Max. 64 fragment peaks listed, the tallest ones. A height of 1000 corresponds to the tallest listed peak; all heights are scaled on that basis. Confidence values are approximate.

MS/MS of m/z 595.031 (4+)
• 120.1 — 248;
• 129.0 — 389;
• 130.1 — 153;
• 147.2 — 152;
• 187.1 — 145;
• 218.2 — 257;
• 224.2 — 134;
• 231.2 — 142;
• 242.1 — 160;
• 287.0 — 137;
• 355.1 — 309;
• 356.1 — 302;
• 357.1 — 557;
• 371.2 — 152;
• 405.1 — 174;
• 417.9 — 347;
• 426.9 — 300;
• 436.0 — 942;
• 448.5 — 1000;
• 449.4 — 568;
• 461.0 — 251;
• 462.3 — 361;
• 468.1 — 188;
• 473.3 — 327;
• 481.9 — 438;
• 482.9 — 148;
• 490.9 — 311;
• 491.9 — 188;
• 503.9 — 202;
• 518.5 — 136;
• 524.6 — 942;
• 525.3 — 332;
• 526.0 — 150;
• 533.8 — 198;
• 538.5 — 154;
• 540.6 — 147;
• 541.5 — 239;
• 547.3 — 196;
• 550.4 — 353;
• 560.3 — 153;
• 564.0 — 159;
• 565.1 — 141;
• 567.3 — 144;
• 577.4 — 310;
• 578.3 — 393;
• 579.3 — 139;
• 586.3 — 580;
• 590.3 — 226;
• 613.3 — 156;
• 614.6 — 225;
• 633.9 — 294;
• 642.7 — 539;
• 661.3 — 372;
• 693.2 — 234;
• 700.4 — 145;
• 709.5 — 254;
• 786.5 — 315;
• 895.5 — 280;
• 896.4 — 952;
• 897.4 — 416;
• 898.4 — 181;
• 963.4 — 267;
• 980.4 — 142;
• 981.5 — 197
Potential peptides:
  EKVHENENIGTTEPGEHQ[+0.9840]EAK - 65%
  EKVHENENIGTTEPGEHQEAK picked at isotope +1 - 20%
Source protein: SPARC-like protein 1 (SPARCL1, Q14515) | Taxon: Homo sapiens | Observed mass: 2376.095 Da
Explained peaks, assuming the first: 129.0 (y1-H2O) | 147.2 (y1) | 218.2 (y2) | 357.1 (b3) | 417.9 (b11(3+)) | 490.9 (b8(2+)) | 547.3 (b9(2+)) | 564.0 (y10(2+)) | 613.3 (y5) | 614.6 (y11(2+)) | 642.7 (y12(2+)) | 896.4 (y8) | 897.4 (y8 isotope) | 963.4 (b8-NH3) | 980.4 (b8)

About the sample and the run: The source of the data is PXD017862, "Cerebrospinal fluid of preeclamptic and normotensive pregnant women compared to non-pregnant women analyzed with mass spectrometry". Biological source: Homo sapiens. CSF (1 mL) taken before anesthetic administration, centrifuged within one hour, stored at -80 °C; label-free LC-MS/MS on an Orbitrap Fusion Lumos. The protease here was trypsin. Measured on Orbitrap Fusion Lumos (HCD). The fragment scans are low resolution (about ±0.5 m/z).